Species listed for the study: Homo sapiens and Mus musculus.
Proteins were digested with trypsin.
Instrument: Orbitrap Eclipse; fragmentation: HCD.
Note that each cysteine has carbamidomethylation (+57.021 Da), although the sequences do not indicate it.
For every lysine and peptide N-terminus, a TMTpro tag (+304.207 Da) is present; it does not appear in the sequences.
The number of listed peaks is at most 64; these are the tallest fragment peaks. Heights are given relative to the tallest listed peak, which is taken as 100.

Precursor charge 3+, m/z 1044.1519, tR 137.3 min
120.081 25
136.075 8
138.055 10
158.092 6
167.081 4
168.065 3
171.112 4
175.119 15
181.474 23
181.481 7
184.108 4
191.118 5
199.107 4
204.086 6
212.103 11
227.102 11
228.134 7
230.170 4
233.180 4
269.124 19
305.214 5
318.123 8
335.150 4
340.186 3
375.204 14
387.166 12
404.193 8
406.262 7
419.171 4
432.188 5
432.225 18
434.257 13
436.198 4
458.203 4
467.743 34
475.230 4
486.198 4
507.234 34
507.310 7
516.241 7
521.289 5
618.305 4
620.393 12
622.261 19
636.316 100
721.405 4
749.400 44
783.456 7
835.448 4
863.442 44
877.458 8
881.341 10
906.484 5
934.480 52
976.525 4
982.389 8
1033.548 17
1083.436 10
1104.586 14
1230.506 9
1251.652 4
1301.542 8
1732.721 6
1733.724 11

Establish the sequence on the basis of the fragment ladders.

The precursor ion (m/z 1044.1519, charge 3+) has a neutral mass of 3129.434 Da.

y ladder (C-terminus first), start = water + proton (19.018):
y1 175.119: +156.101 = R
y2 335.150: +160.031 = C(+57.02)
y3 436.198: +101.048 = T
y4 507.234: +71.036 = A
y5 622.261: +115.027 = D
y(n) 881.341: +259.080 = a gap that may be C(+57.02) + V, or M + Q (this step gives no order)
y(n) 982.389: +101.048 = T
y(n) 1083.436: +101.047 = T
y(n) 1230.506: +147.070 = F
y(n) 1301.542: +71.036 = A
y(n) 1732.721: +431.179 = an unread stretch
From the end of the y ladder to the whole peptide (MH+): 1397.72 = an unread stretch

Beginning at a proton (1.007), read the b ions from the N-terminus:
b1 434.257: +433.250 = E with the terminal +304.21
b2 521.289: +87.032 = S
b3 636.316: +115.027 = D
b4 749.400: +113.084 = L/I
b5 863.442: +114.042 = N
b6 934.480: +71.038 = A
b7 1033.548: +99.068 = V
b8 1104.586: +71.038 = A
b9 1251.652: +147.066 = F

From b 1251.652, y 1732.721 and the neutral mass: 147.08 = F

Sequence with mass gaps: ESDLNAVAFF(431.179 Da)AFTT(259.080 Da)DATCR. L = Leu or Ile.

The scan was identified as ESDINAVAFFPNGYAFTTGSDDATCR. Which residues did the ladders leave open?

431.179 Da is PNGY, whose residues add up to 431.180.
259.080 Da is GSD, whose residues add up to 259.080.
Calculated mass 3129.431 Da; observed 3129.434 Da.

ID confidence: confident
Peaks accounted for: {"imm(F)": 120.081, "imm(Y)": 136.075, "y1-NH3": 158.092, "internal AV": 171.112, "y1": 175.119, "internal PN-CO": 184.108, "internal PN": 212.103, "internal IN": 228.134, "internal PNG": 269.124, "intact tag": 305.214, "y2-NH3": 318.123, "y2": 335.150, "a1": 406.262, "y3-NH3": 419.171, "internal PNGY": 432.188, "b1": 434.257, "y3": 436.198, "y4": 507.234, "b2": 521.289, "b3-H2O": 618.305, "y5": 622.261, "b3": 636.316, "a4": 721.405, "b4": 749.400, "a5": 835.448, "b5": 863.442, "y8": 881.341, "a6": 906.484, "b6": 934.480, "y9": 982.389, "b7": 1033.548, "y10": 1083.436, "b8": 1104.586, "y11": 1230.506, "b9": 1251.652, "y12": 1301.542, "y16": 1732.721, "y16 isotope": 1733.724}